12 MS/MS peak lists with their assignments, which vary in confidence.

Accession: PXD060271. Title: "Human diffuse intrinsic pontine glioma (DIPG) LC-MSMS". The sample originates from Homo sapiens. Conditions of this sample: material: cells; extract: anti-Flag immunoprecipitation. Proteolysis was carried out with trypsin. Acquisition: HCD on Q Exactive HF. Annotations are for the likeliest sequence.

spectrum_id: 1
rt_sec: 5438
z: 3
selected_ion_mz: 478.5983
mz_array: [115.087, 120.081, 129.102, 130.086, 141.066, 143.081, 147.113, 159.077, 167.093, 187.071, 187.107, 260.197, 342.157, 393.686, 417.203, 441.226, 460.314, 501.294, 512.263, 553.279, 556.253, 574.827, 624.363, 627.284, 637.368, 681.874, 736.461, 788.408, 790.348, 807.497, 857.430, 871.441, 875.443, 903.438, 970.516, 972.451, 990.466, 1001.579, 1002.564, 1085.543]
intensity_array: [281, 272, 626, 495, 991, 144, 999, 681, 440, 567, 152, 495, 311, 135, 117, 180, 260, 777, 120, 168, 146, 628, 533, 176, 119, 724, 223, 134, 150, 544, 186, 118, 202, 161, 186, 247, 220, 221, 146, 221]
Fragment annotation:
147.113	y_1
260.197	y_2
460.314	y_4
736.461	y_6
807.497	y_7
1001.579	y_8
501.294	y_8^2+
574.827	y_9^2+
624.363	y_10^2+
681.874	y_11^2+
187.071	b_2
627.284	b_5
129.102	y_1-H2O
130.086	y_1-NH3
159.077	a_2
342.157	int FH[+57.0215]
441.226	int VFH[+57.0215]
512.263	int VFH[+57.0215]A
556.253	int DVFH[+57.0215]
120.081	imm. F
First choice: ADVFH[+57.0215]AYLSLLK
ID confidence: probable
Mods: carbamidomethylation on H5
Calculated monoisotopic mass: 1432.7715 Da
Cleavages seen: 9 of 11
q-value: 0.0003
Protein: Cullin-associated NEDD8-dissociated protein 1 (CAND1, Q86VP6)
Organism: Homo sapiens
Measured neutral mass: 1432.773 Da

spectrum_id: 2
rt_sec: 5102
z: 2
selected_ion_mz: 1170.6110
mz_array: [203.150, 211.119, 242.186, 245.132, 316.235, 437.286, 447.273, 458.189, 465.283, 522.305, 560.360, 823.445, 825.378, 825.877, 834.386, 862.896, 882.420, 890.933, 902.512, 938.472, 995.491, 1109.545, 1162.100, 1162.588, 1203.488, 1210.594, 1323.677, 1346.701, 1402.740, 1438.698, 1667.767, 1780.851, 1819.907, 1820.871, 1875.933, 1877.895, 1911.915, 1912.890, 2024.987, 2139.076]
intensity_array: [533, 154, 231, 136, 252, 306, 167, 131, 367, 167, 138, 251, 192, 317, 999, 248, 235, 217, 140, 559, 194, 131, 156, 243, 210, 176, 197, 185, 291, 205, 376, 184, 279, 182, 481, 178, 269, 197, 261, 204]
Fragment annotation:
1346.701	y_11
1875.933	y_16
938.472	y_16^2+
465.283	b_4
823.445	b_7
242.186	y_2-H2O
447.273	b_4-H2O
825.378	b_15-NH3^2+
437.286	a_4
1162.100	prec-NH3^2+
458.189	int LDND
825.877	b_15-NH3^2+ 13C
First choice: IITHPNFNGNTLDNDIM[+57.0215]LIK
ID confidence: outside chance
Alternative assignments: IITHPNFNGNTLDND[+57.0215]IMLIK [outside chance]; IITHPNFNGNTLD[+57.0215]NDIMLIK [outside chance]
The fragments leave the site open.
Measured neutral mass: 2339.207 Da

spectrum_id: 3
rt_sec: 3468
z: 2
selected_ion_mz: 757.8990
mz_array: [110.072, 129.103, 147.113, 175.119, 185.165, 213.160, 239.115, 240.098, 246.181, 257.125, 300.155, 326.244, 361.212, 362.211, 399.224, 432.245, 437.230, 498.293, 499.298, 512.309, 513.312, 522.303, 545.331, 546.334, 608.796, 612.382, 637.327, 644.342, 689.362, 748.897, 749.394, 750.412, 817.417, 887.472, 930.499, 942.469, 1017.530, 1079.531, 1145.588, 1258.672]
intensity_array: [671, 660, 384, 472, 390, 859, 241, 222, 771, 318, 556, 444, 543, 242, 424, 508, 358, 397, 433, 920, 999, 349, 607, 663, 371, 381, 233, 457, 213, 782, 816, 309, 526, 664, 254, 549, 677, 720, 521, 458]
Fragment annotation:
175.119	y_1
689.362	y_5
817.417	y_6
930.499	y_7
1017.530	y_8
1145.588	y_9
1258.672	y_10
257.125	b_2
239.115	b_2-H2O
240.098	b_2-NH3
748.897	prec-H2O^2+
749.394	prec-NH3^2+
First choice: QQIQSIQQSIE[+57.0215]R
ID confidence: favoured
Measured neutral mass: 1513.783 Da

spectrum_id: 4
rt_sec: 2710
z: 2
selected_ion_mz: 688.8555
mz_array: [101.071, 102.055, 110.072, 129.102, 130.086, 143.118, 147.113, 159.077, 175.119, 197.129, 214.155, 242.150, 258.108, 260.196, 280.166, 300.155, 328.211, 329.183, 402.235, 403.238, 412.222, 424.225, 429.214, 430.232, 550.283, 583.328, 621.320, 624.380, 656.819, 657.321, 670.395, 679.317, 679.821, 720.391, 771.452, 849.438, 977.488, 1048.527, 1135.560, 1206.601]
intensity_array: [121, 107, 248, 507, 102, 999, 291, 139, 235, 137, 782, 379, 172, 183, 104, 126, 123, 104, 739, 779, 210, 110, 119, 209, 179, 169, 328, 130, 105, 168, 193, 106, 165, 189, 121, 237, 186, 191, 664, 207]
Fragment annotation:
147.113	y_1
550.283	y_6
621.320	y_7
720.391	y_8
849.438	y_9
977.488	y_10
1048.527	y_11
1135.560	y_12
1206.601	y_13
242.150	b_2
329.183	b_3
657.321	b_6
129.102	y_1-H2O
130.086	y_1-NH3
143.118	a_1
214.155	a_2
159.077	int AS
258.108	int QE
300.155	int EVA
101.071	imm. Q
102.055	imm. E
First choice: [+57.0215]-LASAQEVAGSTSAK
ID confidence: favoured
Measured neutral mass: 1375.696 Da

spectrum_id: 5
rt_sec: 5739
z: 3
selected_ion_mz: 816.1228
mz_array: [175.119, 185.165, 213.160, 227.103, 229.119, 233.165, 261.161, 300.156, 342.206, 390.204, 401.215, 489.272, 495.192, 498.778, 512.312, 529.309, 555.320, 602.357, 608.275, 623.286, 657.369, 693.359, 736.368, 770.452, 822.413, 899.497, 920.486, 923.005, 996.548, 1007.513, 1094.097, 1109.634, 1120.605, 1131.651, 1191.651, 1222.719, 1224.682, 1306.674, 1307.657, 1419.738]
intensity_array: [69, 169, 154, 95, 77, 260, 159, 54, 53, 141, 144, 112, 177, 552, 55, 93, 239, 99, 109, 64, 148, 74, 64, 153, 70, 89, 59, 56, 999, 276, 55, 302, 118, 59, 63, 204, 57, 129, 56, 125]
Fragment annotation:
175.119	y_1
401.215	y_3
529.309	y_4
657.369	y_5
770.452	y_6
899.497	y_7
996.548	y_8
498.778	y_8^2+
1109.634	y_9
555.320	y_9^2+
1222.719	y_10
923.005	y_15^2+
261.161	b_2
390.204	b_3
489.272	b_4
602.357	b_5
233.165	a_2
185.165	int VI-CO
213.160	int VI
227.103	int PE
229.119	int EV
342.206	int LEV
495.192	int PFC[+47.9847]V
608.275	int PFC[+47.9847]VI
First choice: FLEVIKPFC[+47.9847]VILPEIQKPER
ID confidence: favoured
Measured neutral mass: 2445.347 Da

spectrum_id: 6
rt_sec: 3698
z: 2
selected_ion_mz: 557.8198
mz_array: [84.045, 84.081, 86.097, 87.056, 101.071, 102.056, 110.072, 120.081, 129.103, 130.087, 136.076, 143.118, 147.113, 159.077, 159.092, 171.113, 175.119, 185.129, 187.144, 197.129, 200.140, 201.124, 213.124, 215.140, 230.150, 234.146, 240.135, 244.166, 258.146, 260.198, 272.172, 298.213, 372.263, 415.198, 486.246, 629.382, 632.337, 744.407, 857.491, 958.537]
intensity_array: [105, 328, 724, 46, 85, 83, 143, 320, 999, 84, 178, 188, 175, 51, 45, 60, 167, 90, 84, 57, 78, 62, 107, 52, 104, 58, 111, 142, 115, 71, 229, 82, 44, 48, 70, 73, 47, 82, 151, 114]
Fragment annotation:
147.113	y_1
244.166	y_2
372.263	y_3
629.382	y_5
744.407	y_6
857.491	y_7
958.537	y_8
258.146	b_2
130.087	y_1-NH3
240.135	b_2-H2O
129.103	a_1
230.150	a_2
187.144	int TL-CO
197.129	int TL-H2O
200.140	int AK
215.140	int TL
415.198	int LDW
84.081	imm. K-NH3
86.097	imm. L/I
159.092	imm. W
First choice: [+57.0215]-VTLDWAKPK
ID confidence: probable
Mods: carbamidomethylation on the N-terminus
Calculated monoisotopic mass: 1113.6182 Da
Cleavages seen: 7 of 8
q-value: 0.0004
Protein: Nucleolin (NCL, P19338)
Organism: Homo sapiens
Measured neutral mass: 1113.625 Da

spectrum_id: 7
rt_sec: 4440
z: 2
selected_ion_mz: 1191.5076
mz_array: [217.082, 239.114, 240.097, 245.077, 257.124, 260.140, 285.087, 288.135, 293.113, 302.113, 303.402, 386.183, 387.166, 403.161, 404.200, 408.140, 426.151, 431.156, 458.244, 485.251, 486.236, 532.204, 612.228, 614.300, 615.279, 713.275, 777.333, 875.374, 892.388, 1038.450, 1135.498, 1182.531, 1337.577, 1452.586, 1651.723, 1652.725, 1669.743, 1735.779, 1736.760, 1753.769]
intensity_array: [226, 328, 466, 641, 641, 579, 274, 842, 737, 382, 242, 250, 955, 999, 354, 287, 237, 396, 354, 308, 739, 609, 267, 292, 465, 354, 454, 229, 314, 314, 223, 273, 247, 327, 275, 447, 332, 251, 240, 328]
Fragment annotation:
426.151	y_3
612.228	y_4
713.275	y_5
257.124	b_2
404.200	b_3
1669.743	b_14
293.113	y_2-H2O
408.140	y_3-H2O
239.114	b_2-H2O
240.097	b_2-NH3
386.183	b_3-H2O
387.166	b_3-NH3
485.251	b_4-H2O
486.236	b_4-NH3
614.300	b_5-H2O
615.279	b_5-NH3
892.388	b_7-H2O
1135.498	b_9-NH3
1337.577	b_11-NH3
1452.586	b_12-NH3
777.333	b_13-NH3^2+
1651.723	b_14-H2O
1652.725	b_14-NH3
1753.769	b_15-NH3
217.082	int DT
245.077	int DE
260.140	int TW-CO
288.135	int TW
302.113	int WD
403.161	int TWD
431.156	int WDE
532.204	int TWDE
First choice: QQFVEYDKNSDDTVTWDEY
ID confidence: probable
Mods: none
Calculated monoisotopic mass: 2380.9972 Da
Cleavages seen: 5 of 18
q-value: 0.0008
Protein: Reticulocalbin-2 (RCN2, Q14257)
Organism: Homo sapiens
Measured neutral mass: 2381.001 Da

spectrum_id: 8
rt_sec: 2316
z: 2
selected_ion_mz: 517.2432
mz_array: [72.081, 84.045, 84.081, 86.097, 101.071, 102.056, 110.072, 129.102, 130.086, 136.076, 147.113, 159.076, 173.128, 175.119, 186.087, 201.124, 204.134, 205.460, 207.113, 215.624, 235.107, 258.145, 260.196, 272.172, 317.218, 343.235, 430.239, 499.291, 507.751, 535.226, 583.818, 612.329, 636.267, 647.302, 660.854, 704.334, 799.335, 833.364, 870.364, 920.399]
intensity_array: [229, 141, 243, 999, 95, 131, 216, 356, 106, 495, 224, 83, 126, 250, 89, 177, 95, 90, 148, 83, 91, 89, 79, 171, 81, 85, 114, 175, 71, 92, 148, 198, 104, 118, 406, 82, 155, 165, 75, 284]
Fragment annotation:
175.119	y_1
647.302	y_5
833.364	y_6
920.399	y_7
201.124	b_2
173.128	a_2
72.081	imm. V
84.045	imm. E-H2O
86.097	imm. L/I
102.056	imm. E
First choice: ISE[+57.0215]DVEER
ID confidence: uncertain
Alternative assignments: ISEDVE[+57.0215]ER [outside chance]; ISEDVEE[+57.0215]R [outside chance]; ISED[+57.0215]VEER [outside chance]
The fragments leave the site open.
Measured neutral mass: 1032.472 Da

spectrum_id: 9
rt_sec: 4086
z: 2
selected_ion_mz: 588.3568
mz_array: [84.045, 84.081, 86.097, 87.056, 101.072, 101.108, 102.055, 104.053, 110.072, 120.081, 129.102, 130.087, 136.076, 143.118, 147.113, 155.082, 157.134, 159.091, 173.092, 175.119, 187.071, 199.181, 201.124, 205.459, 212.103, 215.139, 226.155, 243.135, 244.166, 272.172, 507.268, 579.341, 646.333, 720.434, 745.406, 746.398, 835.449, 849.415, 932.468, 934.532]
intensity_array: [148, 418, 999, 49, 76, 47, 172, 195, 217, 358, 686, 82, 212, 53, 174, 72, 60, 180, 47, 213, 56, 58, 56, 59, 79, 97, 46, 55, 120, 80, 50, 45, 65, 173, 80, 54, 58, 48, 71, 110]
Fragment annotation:
147.113	y_1
720.434	y_6
835.449	y_7
934.532	y_8
129.102	y_1-H2O
130.087	y_1-NH3
101.108	a_1
579.341	prec-H2O^2+
84.081	imm. K-NH3
86.097	imm. L/I
136.076	imm. Y
First choice: KLVDPLYSIK
ID confidence: favoured
Measured neutral mass: 1174.699 Da

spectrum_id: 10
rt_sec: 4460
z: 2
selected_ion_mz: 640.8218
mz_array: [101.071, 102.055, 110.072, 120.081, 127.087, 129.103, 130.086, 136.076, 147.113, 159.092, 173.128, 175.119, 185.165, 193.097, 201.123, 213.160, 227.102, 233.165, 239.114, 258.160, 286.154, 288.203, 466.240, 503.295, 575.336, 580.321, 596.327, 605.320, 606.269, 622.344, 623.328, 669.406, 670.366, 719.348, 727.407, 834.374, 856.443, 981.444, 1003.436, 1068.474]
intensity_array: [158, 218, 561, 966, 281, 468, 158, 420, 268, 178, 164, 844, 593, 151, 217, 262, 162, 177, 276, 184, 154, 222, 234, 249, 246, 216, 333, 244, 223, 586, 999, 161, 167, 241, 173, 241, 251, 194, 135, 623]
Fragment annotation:
175.119	y_1
606.269	y_5
719.348	y_6
834.374	y_7
981.444	y_8
1068.474	y_9
213.160	b_2
286.154	y_3-NH3
185.165	a_2
102.055	imm. E
120.081	imm. F
First choice: VLSFDIEC[+71.0371]AGR
ID confidence: favoured
Measured neutral mass: 1279.629 Da

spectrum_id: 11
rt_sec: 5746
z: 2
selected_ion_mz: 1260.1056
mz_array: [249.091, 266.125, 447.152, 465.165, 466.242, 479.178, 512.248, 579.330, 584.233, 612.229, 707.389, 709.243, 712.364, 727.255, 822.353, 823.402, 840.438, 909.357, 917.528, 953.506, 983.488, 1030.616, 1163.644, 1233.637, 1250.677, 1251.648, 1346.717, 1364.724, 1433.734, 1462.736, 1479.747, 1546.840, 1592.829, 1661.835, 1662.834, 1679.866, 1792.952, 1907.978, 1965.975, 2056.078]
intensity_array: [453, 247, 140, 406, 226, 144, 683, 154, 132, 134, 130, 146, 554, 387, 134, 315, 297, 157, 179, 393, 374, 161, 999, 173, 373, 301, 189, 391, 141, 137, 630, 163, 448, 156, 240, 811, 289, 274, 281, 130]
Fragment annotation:
512.248	y_4
712.364	y_6
953.506	y_8
1163.644	y_10
1250.677	y_11
1364.724	y_12
1479.747	y_13
1592.829	y_14
1679.866	y_15
1792.952	y_16
1907.978	y_17
249.091	b_2
465.165	b_4
612.229	b_5
727.255	b_6
823.402	y_7-NH3
1346.717	y_12-H2O
1662.834	y_15-NH3
447.152	b_4-H2O
266.125	int HQ
466.242	int QSIH
479.178	int TDFD
First choice: M[+15.9949]TTDFDLSLDNSPLLQSIHQLD
ID confidence: secure
Mods: oxidation on M1
Calculated monoisotopic mass: 2518.1897 Da
Cleavages seen: 13 of 21
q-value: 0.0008
Protein: E3 ubiquitin-protein ligase TRIM9 (TRIM9, Q9C026)
Organism: Homo sapiens
Measured neutral mass: 2518.197 Da

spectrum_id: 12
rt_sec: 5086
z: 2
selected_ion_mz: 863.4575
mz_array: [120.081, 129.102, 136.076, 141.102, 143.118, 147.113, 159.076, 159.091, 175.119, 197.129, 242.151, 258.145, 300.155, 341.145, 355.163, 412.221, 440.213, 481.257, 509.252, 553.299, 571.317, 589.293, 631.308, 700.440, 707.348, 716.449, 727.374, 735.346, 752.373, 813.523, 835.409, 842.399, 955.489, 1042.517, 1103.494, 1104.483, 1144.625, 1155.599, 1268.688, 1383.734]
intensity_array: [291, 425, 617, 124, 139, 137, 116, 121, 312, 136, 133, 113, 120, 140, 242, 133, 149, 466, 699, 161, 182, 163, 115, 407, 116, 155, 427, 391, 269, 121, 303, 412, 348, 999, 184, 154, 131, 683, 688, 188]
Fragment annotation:
175.119	y_1
727.374	y_7
842.399	y_8
955.489	y_9
1042.517	y_10
1155.599	y_11
1268.688	y_12
341.145	b_4-H2O
440.213	b_5-H2O
553.299	b_6-H2O
159.076	int TG
258.145	int TGV
First choice: EATGVLLSIDGED[-18.0106]GIVR
ID confidence: outside chance
Alternative assignments: EATGVLLSIDGE[-18.0106]DGIVR [outside chance]
The fragments leave the site open.
Measured neutral mass: 1724.900 Da